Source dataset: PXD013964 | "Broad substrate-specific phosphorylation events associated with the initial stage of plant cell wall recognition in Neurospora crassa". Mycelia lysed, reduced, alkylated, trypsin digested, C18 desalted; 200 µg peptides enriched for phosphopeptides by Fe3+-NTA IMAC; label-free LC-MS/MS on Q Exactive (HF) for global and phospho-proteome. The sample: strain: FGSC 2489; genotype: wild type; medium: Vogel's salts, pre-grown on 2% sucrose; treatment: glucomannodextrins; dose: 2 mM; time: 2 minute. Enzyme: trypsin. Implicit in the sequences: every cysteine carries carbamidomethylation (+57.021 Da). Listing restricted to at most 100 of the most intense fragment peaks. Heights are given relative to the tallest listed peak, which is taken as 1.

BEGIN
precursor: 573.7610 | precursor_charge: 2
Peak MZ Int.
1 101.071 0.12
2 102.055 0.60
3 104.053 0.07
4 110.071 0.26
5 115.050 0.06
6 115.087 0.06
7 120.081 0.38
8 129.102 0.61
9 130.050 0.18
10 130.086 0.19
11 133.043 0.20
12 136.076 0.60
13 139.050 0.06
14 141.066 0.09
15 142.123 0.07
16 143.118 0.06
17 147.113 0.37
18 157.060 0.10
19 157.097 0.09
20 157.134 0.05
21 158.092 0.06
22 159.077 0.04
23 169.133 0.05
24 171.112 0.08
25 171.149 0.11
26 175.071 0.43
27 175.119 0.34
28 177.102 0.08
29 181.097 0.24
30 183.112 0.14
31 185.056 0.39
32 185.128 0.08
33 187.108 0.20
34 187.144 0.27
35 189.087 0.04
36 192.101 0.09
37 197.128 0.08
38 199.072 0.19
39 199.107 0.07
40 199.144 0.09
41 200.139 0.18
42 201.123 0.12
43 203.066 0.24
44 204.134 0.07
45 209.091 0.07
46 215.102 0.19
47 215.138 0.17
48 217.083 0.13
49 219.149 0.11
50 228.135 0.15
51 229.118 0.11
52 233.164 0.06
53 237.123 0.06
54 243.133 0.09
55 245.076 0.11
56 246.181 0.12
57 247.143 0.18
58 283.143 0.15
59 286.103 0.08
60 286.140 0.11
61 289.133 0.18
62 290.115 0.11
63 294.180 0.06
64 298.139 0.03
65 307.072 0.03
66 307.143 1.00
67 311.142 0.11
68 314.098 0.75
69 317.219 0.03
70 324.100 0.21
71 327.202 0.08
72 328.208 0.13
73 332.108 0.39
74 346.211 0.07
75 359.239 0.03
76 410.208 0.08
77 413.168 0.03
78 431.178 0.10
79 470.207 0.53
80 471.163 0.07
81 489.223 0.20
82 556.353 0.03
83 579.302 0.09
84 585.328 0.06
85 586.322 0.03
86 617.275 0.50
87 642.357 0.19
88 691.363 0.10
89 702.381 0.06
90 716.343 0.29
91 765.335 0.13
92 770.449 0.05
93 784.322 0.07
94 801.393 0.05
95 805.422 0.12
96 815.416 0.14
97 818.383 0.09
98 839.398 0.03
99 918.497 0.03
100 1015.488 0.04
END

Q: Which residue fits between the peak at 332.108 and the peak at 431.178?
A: Spacing 99.070 -> valine (V), residue mass 99.068.

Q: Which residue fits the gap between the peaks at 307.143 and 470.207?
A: The gap amounts to 163.064; the matching residue is tyrosine (Y) at residue mass 163.063.

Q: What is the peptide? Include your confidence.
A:
  DSEVVFYCK 99%

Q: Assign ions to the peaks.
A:
mz,ion
102.055,imm(E)
120.081,imm(F)
129.102,y_1-18
130.086,y_1-17
133.043,imm(C(cam))
136.076,imm(Y)
147.113,y_1
175.071,a_2
185.056,b_2-18
203.066,b_2
289.133,y_2-18
290.115,y_2-17
307.143,y_2
314.098,b_3-18
332.108,b_3
346.211,int. VVF
410.208,int. VFY
413.168,b_4-18
431.178,b_4
470.207,y_3
617.275,y_4
716.343,y_5
815.416,y_6

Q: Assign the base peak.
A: What appears at m/z 307.143 is y_2, namely the last 2 residues (CK), charge 1+.

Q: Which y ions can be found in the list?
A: y1, y2, y3, y4, y5 and y6.